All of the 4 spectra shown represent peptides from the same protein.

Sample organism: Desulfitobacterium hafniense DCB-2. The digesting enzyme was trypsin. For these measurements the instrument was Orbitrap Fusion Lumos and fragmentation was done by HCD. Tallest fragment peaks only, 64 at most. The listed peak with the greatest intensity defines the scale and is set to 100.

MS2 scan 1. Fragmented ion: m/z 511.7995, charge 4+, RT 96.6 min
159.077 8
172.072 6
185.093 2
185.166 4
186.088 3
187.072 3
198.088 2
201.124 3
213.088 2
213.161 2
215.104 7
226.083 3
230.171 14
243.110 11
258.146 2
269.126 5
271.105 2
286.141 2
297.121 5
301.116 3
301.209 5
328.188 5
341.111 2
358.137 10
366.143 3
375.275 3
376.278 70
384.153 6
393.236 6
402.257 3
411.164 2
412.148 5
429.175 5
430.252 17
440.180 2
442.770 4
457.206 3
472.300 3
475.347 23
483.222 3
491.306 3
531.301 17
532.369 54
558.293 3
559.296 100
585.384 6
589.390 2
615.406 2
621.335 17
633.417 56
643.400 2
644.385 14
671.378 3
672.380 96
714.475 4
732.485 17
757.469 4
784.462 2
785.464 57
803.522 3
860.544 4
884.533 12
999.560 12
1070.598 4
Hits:
1. (tmt)-AEEILVDANGAVTGVK(tmt) - very strong
Fragment matches:
* 159.077 = internal TG
* 172.072 = internal NG
* 185.166 = internal LV-CO
* 186.088 = internal AN
* 187.072 = internal DA
* 201.124 = internal VT
* 213.161 = internal LV
* 215.104 = internal VD
* 230.171 = cleaved tag
* 243.110 = internal ANG
* 258.146 = internal VTG
* 286.141 = internal VDA
* 301.116 = internal DAN
* 301.209 = b1
* 328.188 = internal LVD
* 358.137 = internal DANG
* 376.278 = y1
* 430.252 = b2
* 475.347 = y2
* 531.301 = a3
* 532.369 = y3
* 559.296 = b3
* 615.406 = y4-H2O
* 633.417 = y4
* 644.385 = a4
* 672.380 = b4
* 714.475 = y5-H2O
* 732.485 = y5
* 757.469 = a5
* 785.464 = b5
* 803.522 = y6
* 860.544 = y7
* 884.533 = b6
* 999.560 = b7
* 1070.598 = b8

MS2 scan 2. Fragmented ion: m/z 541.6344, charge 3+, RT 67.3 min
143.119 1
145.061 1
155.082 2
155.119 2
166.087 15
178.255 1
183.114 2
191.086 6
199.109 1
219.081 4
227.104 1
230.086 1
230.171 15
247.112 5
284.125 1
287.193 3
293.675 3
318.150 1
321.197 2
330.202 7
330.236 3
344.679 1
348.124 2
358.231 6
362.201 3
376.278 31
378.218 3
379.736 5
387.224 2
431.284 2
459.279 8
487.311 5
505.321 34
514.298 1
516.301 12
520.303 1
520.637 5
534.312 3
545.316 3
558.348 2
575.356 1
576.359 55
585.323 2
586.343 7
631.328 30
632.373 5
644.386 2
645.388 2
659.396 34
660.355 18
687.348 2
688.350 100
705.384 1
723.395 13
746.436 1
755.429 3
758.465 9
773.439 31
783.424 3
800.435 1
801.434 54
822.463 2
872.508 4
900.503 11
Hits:
1. (tmt)-GATGDGIVM(ox)AEK(tmt) - very strong
Fragment matches:
* 191.086 = internal M(ox)A-CO
* 219.081 = internal M(ox)A
* 230.171 = cleaved tag
* 247.112 = internal VM(ox)
* 287.193 = b1
* 318.150 = internal VM(ox)A
* 330.202 = y4-CH4SO++
* 330.236 = a2
* 348.124 = internal M(ox)AE
* 358.231 = b2
* 362.201 = y4++
* 376.278 = y1
* 431.284 = a3
* 459.279 = b3
* 487.311 = y2-H2O
* 505.321 = y2
* 516.301 = b4
* 520.303 = parent-CH4SO+++
* 558.348 = y3-H2O
* 576.359 = y3
* 631.328 = b5
* 659.396 = y4-CH4SO
* 660.355 = a6
* 688.350 = b6
* 705.384 = y4-H2O
* 723.395 = y4
* 758.465 = y5-CH4SO
* 773.439 = a7
* 783.424 = b7-H2O
* 801.434 = b7
* 822.463 = y5
* 872.508 = a8
* 900.503 = b8

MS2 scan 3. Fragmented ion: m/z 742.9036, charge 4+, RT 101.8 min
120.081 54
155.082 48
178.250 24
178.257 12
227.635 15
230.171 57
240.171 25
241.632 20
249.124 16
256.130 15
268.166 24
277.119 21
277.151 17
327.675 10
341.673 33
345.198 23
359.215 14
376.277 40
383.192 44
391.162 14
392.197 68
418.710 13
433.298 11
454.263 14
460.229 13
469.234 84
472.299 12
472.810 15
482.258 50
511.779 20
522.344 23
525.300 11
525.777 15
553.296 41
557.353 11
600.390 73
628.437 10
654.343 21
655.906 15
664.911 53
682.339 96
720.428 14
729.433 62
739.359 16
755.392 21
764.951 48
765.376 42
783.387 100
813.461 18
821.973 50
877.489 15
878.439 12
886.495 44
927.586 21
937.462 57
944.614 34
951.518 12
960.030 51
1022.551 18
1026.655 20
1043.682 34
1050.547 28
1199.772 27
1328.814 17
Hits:
1. (tmt)-DHAETPGIFENAEEGVVGEIIRK(tmt) - very strong
Fragment matches:
* 120.081 = imm F
* 155.082 = internal PG
* 230.171 = cleaved tag
* 241.632 = b2++
* 249.124 = internal FE-CO
* 256.130 = internal TPG
* 268.166 = internal PGI
* 277.119 = internal FE
* 277.151 = b3++
* 341.673 = b4++
* 345.198 = b1
* 376.277 = y1
* 383.192 = b5-H2O++
* 391.162 = internal FEN
* 392.197 = b5++
* 454.263 = a2
* 460.229 = b7-H2O++
* 469.234 = b7++
* 472.810 = y6++
* 482.258 = b2
* 522.344 = y7++
* 525.300 = a3
* 525.777 = b8++
* 553.296 = b3
* 600.390 = y9++
* 628.437 = y3-NH3
* 654.343 = a4
* 655.906 = y10-H2O++
* 664.911 = y10++
* 682.339 = b4
* 720.428 = y11-H2O++
* 729.433 = y11++
* 755.392 = a5
* 764.951 = y12++
* 765.376 = b5-H2O
* 783.387 = b5
* 813.461 = y13-NH3++
* 821.973 = y13++
* 877.489 = y14-H2O++
* 886.495 = y14++
* 927.586 = y6-NH3
* 937.462 = b7
* 944.614 = y6
* 951.518 = y15-NH3++
* 960.030 = y15++
* 1022.551 = a8
* 1026.655 = y7-NH3
* 1043.682 = y7
* 1050.547 = b8
* 1199.772 = y9
* 1328.814 = y10

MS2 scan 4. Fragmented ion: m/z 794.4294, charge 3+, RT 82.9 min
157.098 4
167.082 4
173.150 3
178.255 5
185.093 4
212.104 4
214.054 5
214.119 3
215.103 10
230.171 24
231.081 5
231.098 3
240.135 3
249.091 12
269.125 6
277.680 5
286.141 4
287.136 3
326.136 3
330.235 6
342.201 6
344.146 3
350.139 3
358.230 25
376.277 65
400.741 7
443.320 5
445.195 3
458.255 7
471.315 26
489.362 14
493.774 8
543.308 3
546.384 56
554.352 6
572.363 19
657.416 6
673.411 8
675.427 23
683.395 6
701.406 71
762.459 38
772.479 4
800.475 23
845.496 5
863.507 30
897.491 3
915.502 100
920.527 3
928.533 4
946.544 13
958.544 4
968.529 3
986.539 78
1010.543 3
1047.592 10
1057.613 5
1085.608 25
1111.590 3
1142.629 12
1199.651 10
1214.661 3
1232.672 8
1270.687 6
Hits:
1. (tmt)-QITEVDAVGGATM(ox)TSEGIK(tmt) - very strong
Fragment matches:
* 157.098 = internal VG
* 214.119 = internal VGG
* 215.103 = internal VD
* 230.171 = cleaved tag
* 231.081 = internal TM(ox)-H2O
* 231.098 = internal TE
* 249.091 = internal TM(ox)
* 286.141 = internal VDA
* 287.136 = internal GGAT
* 326.136 = internal EVD-H2O
* 330.235 = a1
* 344.146 = internal EVD
* 350.139 = internal TM(ox)T
* 358.230 = b1
* 376.277 = y1
* 443.320 = a2
* 445.195 = internal TEVD
* 471.315 = b2
* 489.362 = y2
* 546.384 = y3
* 554.352 = b3-H2O
* 572.363 = b3
* 657.416 = y4-H2O
* 673.411 = a4
* 675.427 = y4
* 683.395 = b4-H2O
* 701.406 = b4
* 762.459 = y5
* 772.479 = a5
* 800.475 = b5
* 845.496 = y6-H2O
* 863.507 = y6
* 897.491 = b6-H2O
* 915.502 = b6
* 946.544 = y7-CH4SO
* 958.544 = a7
* 968.529 = b7-H2O
* 986.539 = b7
* 1010.543 = y7
* 1047.592 = y8-CH4SO
* 1057.613 = a8
* 1085.608 = b8
* 1111.590 = y8
* 1142.629 = b9
* 1199.651 = b10
* 1232.672 = y11-CH4SO
* 1270.687 = b11

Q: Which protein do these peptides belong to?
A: Urocanate reductase (Dhaf_4309, B8FUP4).

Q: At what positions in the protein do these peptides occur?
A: AEEILVDANGAVTGVK (195-210), GATGDGIVMAEK (256-267), DHAETPGIFENAEEGVVGEIIRK (546-568), QITEVDAVGGATMTSEGIK (569-587).

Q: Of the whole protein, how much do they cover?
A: The peptides cover 70 of the 598 residues, i.e. 12%.